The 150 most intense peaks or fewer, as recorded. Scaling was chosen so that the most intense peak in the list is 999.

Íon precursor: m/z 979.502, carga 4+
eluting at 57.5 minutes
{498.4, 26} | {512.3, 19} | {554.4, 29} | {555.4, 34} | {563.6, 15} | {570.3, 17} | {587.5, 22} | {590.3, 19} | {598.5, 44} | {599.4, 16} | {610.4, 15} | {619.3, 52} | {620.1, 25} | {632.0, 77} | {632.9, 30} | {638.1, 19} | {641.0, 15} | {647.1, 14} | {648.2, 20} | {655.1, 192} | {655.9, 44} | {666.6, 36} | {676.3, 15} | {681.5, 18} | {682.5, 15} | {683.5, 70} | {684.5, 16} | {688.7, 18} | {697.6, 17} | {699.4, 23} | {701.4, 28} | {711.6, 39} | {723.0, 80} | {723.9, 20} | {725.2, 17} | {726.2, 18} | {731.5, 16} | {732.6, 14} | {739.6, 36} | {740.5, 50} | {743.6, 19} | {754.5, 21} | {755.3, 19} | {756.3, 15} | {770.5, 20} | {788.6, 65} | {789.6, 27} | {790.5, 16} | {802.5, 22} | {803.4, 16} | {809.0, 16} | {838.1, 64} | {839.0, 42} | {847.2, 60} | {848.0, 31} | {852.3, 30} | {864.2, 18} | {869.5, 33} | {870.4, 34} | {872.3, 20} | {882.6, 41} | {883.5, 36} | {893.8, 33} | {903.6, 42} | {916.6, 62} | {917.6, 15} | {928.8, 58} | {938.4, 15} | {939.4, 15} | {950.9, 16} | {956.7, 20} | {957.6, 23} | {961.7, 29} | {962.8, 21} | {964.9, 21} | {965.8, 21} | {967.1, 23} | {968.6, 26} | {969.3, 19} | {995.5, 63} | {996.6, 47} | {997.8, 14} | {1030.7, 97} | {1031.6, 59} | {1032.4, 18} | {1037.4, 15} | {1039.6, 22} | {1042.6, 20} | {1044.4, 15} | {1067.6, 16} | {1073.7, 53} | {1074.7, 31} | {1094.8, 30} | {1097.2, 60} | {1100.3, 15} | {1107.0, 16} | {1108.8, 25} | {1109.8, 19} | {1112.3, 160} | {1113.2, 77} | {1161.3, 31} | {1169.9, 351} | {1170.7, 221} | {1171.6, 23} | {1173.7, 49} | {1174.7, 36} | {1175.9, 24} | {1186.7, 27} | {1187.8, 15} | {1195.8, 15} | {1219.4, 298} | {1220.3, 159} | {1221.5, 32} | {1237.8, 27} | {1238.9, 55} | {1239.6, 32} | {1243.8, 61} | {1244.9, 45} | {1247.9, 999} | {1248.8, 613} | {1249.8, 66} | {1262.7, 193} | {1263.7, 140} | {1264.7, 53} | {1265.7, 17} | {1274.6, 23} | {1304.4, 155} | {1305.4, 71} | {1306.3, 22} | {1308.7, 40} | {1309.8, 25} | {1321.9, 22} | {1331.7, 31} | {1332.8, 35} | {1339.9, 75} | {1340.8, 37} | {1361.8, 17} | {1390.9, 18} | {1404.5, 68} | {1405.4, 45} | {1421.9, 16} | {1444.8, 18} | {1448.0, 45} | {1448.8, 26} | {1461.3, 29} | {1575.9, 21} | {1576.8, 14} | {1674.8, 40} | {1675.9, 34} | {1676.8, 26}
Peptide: IGHFVEAQILEALGVDYIDESEVLTPADEIHHINK
Probability correct: 0.99
Elemental formula: C176H272N44O57
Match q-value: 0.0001
Protein's organism: Chlamydomonas reinhardtii
Precursor neutral mass: 3913.979 Da
Stretches of unproven order: I1-V5, L10-A12, I18-L24, P26-K35
Matched peaks:
mz,ion
1173.7,y10
1274.6,y11
1030.7,y18^2+
1112.3,y19^2+
1169.9,y20^2+
1219.4,y21^2+
1247.9,y22^2+
1304.4,y23^2+
554.4,b5
683.5,b6
754.5,b7
882.6,b8
995.5,b9
1308.7,b12
655.1,b12^2+
684.5,b6 isotope
996.6,b9 isotope
1174.7,y10 isotope
1309.8,b12 isotope

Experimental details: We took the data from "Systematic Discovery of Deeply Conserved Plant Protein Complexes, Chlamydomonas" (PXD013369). The sample was taken from Chlamydomonas reinhardtii. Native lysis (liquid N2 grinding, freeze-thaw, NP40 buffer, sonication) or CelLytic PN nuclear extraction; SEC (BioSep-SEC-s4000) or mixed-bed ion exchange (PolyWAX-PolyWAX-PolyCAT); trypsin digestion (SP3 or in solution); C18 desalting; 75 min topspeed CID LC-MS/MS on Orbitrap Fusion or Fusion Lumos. The sample: run type: fraction series; material: whole cells; fraction: 50. The peptides come from proteins digested with trypsin. The experiment used CID for fragmentation. Fragments were measured at unit resolution, so match them within 0.5 m/z.